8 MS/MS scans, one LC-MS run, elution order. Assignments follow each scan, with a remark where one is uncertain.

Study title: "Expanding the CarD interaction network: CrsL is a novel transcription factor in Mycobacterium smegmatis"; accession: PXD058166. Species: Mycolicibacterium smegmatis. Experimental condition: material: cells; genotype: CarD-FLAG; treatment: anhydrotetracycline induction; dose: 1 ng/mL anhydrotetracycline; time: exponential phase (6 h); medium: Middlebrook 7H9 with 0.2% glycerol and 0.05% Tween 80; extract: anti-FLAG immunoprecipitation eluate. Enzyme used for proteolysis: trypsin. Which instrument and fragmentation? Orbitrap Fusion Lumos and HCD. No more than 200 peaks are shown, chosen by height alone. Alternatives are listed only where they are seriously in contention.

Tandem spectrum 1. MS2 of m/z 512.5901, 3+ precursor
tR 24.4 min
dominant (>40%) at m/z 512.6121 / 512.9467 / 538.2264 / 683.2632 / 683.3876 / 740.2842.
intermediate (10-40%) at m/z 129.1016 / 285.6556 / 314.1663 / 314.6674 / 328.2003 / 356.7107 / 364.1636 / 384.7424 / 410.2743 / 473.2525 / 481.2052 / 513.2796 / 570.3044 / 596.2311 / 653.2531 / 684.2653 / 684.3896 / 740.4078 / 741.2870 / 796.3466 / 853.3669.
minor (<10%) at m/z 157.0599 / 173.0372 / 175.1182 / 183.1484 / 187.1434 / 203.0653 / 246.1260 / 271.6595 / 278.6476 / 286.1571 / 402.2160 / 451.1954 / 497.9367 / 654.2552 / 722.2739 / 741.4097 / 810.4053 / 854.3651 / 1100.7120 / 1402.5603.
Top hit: none found

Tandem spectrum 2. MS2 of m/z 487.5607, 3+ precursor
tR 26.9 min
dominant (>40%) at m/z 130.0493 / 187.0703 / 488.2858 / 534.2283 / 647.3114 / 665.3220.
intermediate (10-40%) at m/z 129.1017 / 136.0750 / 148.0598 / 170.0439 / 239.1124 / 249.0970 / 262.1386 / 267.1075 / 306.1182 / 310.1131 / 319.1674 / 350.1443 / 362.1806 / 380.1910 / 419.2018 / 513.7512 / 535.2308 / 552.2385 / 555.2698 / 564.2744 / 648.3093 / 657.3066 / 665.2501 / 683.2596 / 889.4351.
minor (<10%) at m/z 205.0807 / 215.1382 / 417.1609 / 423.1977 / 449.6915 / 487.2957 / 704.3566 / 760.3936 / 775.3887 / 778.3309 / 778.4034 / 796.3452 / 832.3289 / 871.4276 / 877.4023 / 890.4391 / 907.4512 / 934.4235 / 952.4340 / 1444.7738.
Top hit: EIHGDLLE(-18.01)HTEGE
Assignment confidence: toss-up, 50%
Other contenders: EIHGDLLEHT(-18.01)EGE [long shot, 25%]; EHIGDLLE(-18.01)HTEGE [long shot, 5%]; EIHGDLLEHTE(-18.01)GE [long shot, 5%]; none of these [long shot, 15%]
Ions assigned, taking the likeliest candidate: y1+ 148.0598, y2+ 205.0807, y6+ 683.2596, y7+ 796.3452, b3+ 380.1910, b5+ 552.2385, b6+ 665.3220, b7+ 778.4034, b8+ 889.4351, b9++ 513.7512, b10++ 564.2744, b12++ 657.3066, y1-H2O+ 130.0493, y2-H2O+ 187.0703, y4-H2O+ 417.1609, y6-H2O+ 665.2501, y7-H2O+ 778.3309, b3-H2O+ 362.1806, b4-H2O+ 419.2018, b5-H2O+ 534.2283, b6-H2O+ 647.3114, b7-H2O+ 760.3936, b8-H2O+ 871.4276, b10-H2O++ 555.2698, a2+ 215.1382, int HT 239.1124, int E(-18.01)H 249.0970, int HGD 310.1131, int E(-18.01)HT 350.1443, int IHGD 423.1977, b5-H2O+ isotope 535.2308, b6-H2O+ isotope 648.3093, b8+ isotope 890.4391

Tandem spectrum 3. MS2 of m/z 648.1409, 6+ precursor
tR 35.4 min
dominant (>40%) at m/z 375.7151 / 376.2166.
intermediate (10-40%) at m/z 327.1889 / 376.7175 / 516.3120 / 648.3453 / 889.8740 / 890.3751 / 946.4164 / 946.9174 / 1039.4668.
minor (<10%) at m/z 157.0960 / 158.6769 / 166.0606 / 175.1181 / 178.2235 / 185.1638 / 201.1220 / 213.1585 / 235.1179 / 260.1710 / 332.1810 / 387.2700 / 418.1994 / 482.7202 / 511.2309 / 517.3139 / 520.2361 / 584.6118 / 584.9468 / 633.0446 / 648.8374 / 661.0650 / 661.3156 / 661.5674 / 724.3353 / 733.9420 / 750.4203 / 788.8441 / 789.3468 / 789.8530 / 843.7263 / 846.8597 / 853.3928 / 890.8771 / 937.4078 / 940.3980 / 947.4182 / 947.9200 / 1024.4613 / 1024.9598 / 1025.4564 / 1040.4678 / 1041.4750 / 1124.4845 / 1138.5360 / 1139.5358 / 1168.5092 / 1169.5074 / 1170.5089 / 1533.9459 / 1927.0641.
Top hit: unknown

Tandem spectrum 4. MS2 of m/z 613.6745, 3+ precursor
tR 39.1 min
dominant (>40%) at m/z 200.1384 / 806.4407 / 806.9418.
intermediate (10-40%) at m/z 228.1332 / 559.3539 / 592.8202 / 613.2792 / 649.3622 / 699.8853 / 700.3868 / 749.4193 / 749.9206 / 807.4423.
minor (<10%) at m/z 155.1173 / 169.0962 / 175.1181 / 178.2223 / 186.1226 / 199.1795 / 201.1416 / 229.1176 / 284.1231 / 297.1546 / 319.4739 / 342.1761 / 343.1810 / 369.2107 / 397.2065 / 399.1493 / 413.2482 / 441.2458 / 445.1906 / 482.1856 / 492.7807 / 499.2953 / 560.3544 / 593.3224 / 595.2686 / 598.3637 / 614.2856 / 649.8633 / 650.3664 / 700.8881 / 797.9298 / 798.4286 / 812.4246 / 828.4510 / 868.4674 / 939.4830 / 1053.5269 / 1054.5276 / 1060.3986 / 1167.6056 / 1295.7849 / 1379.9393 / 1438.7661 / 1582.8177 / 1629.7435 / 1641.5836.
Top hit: (+57.02)-GINVTLAERGPDGTLIR
Assignment confidence: toss-up, 60%
Other contenders: none of these [toss-up, 40%]
Ions assigned: y1+ 175.1181, y5+ 559.3539, y8+ 828.4510, y9++ 492.7807, y11++ 592.8202, y12++ 649.3622, y13++ 699.8853, y14++ 749.4193, y15++ 806.4407, b2+ 228.1332, b3+ 342.1761, b4+ 441.2458, y11-NH3+ 1167.6056, y15-NH3++ 797.9298, a2+ 200.1384, a4+ 413.2482, a2+ isotope 201.1416, b3+ isotope 343.1810, y5+ isotope 560.3544, y11++ isotope 593.3224, y12++ isotope 649.8633, y12++ 2nd isotope 650.3664, y13++ isotope 700.3868, y13++ 2nd isotope 700.8881, y14++ isotope 749.9206, y15-NH3++ isotope 798.4286, y15++ isotope 806.9418, y15++ 2nd isotope 807.4423

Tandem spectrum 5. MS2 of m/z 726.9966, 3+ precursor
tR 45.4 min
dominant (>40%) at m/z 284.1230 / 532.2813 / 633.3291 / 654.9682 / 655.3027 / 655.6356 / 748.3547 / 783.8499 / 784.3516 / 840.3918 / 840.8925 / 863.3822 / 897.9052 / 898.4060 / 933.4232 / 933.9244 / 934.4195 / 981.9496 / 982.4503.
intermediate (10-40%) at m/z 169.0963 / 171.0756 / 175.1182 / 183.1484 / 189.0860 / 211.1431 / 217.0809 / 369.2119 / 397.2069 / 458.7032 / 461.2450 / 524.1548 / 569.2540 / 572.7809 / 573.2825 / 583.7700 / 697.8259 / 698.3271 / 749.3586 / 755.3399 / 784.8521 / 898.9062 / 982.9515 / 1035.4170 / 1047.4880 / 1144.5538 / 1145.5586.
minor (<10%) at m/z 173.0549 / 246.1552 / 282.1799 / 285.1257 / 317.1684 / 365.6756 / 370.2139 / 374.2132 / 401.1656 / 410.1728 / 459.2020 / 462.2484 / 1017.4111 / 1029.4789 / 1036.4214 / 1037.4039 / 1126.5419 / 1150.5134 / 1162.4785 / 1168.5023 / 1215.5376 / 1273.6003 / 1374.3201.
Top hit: TDPADLGDVEPLADDTASQAR, carrying a sodium ion in place of a proton (+21.982 Da) at an undetermined site
Assignment confidence: very likely, 90%
Other contenders: none in contention
Ions assigned: y1+ 175.1182, y2+ 246.1552, y3+ 374.2132, y4+ 461.2450, y5+ 532.2813, y6+ 633.3291, y6++ 317.1684, y7+ 748.3547, y8+ 863.3822, y9+ 934.4195, y11+ 1144.5538, y11++ 572.7809, y13++ 697.8259, y14++ 755.3399, y15++ 783.8499, y16++ 840.3918, y17++ 897.9052, y18++ 933.4232, y19++ 981.9496, y19+++ 654.9682, b2+ 217.0809, b10+ 1035.4170, y7-H2O++ 365.6756, y9-H2O++ 458.7032, y11-H2O+ 1126.5419, b10-H2O+ 1017.4111, a2+ 189.0860, int PA 169.0963, int GD 173.0549, int PL-CO 183.1484, int PL 211.1431, int PLA 282.1799, int DPA 284.1230, int PADL 397.2069, int DLGD 401.1656, int PADLGD 569.2540, int DPA isotope 285.1257, y9-H2O++ isotope 459.2020, y4+ isotope 462.2484, y11++ isotope 573.2825, y19+++ isotope 655.3027, y19+++ 2nd isotope 655.6356, y13++ isotope 698.3271, y7+ isotope 749.3586, y15++ isotope 784.3516, y15++ 2nd isotope 784.8521, y16++ isotope 840.8925, y17++ isotope 898.4060, y17++ 2nd isotope 898.9062, y18++ isotope 933.9244, y19++ isotope 982.4503, y19++ 2nd isotope 982.9515, b10+ isotope 1036.4214, y11+ isotope 1145.5586

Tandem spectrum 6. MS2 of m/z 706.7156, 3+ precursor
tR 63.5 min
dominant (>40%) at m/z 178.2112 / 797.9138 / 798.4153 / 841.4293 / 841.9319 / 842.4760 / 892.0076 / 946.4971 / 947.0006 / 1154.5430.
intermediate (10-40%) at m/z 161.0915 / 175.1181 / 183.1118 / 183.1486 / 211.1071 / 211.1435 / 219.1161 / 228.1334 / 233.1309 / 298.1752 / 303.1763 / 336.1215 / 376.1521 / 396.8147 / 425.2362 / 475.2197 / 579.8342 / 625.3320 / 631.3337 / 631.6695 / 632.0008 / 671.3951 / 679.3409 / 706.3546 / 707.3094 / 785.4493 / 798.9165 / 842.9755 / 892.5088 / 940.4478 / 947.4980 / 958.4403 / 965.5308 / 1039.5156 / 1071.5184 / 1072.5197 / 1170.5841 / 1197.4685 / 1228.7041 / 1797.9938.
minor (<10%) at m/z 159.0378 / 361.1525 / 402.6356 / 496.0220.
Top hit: STM(+15.99)VNDILATVLANKLN(+0.98)GAR
Assignment confidence: likely, 80%
Other contenders: STM(+15.99)VNDILATVLAN(+0.98)KLNGAR [long shot, 10%]
The site of the modification is ambiguous.
Ions assigned, taking the likeliest candidate: y1+ 175.1181, y3+ 303.1763, y12+ 1228.7041, y13++ 671.3951, y15++ 785.4493, y16++ 842.4760, y17++ 892.0076, y18++ 965.5308, b3+ 336.1215, a2+ 161.0915, int M(+15.99)VN 361.1525, y16++ isotope 842.9755, y17++ isotope 892.5088

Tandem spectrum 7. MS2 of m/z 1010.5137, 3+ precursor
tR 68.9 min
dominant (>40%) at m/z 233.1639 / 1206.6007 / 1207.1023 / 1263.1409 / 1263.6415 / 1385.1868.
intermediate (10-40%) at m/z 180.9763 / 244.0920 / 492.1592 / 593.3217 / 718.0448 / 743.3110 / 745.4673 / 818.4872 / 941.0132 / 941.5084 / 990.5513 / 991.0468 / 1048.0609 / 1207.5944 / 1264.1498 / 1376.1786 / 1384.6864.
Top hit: FLGGELSDDDVEVTEVAWVPLRELPSR isolated at M+1
Assignment confidence: toss-up, 60%
Other contenders: none of these [toss-up, 40%]
Ions assigned: y16++ 941.0132, y17++ 990.5513, y18++ 1048.0609, y21++ 1206.6007, y22++ 1263.1409, y25++ 1384.6864, y25-NH3++ 1376.1786, a2+ 233.1639, int GGE 244.0920, y16++ isotope 941.5084, y17++ isotope 991.0468, y21++ isotope 1207.1023, y21++ 2nd isotope 1207.5944, y22++ isotope 1263.6415, y22++ 2nd isotope 1264.1498, y25++ isotope 1385.1868

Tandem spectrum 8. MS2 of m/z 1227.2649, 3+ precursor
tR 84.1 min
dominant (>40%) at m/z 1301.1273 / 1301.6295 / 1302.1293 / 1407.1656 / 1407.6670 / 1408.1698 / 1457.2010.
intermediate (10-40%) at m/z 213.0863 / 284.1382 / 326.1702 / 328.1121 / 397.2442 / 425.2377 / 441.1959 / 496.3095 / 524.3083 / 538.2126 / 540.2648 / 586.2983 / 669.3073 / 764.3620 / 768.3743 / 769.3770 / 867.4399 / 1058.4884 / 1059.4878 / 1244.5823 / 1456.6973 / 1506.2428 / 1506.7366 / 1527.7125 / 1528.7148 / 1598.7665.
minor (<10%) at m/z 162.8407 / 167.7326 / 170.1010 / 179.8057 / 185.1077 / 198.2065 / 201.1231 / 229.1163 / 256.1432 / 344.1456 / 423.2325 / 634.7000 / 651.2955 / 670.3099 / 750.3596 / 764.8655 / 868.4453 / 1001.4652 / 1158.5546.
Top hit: EVDPDLVVPDPELTLAEGAVAPWSVGQSAEYFTR + a sodium ion in place of a proton (+21.982 Da) (site open)
Assignment confidence: toss-up, 40%
Other contenders: none of these [toss-up, 60%]
Ions assigned: y3+ 423.2325, y4+ 586.2983, y8+ 1001.4652, y9+ 1058.4884, y11+ 1244.5823, y13+ 1527.7125, y13++ 764.3620, y14+ 1598.7665, y24++ 1301.1273, y26++ 1407.1656, y27++ 1456.6973, y28++ 1506.2428, b2+ 229.1163, b3+ 344.1456, b4+ 441.1959, b6+ 669.3073, b7+ 768.3743, b8+ 867.4399, b5-H2O+ 538.2126, b6-H2O+ 651.2955, b7-H2O+ 750.3596, b11-H2O+ 1158.5546, a2+ 201.1231, int DP 213.0863, int PW-CO 256.1432, int PW 284.1382, int PDL 326.1702, int DPD 328.1121, int PDLV 425.2377, int PDLVV 524.3083, b6+ isotope 670.3099, y13++ isotope 764.8655, b7+ isotope 769.3770, b8+ isotope 868.4453, y9+ isotope 1059.4878, y24++ isotope 1301.6295, y24++ 2nd isotope 1302.1293, y26++ isotope 1407.6670, y26++ 2nd isotope 1408.1698, y27++ isotope 1457.2010, y28++ isotope 1506.7366, y13+ isotope 1528.7148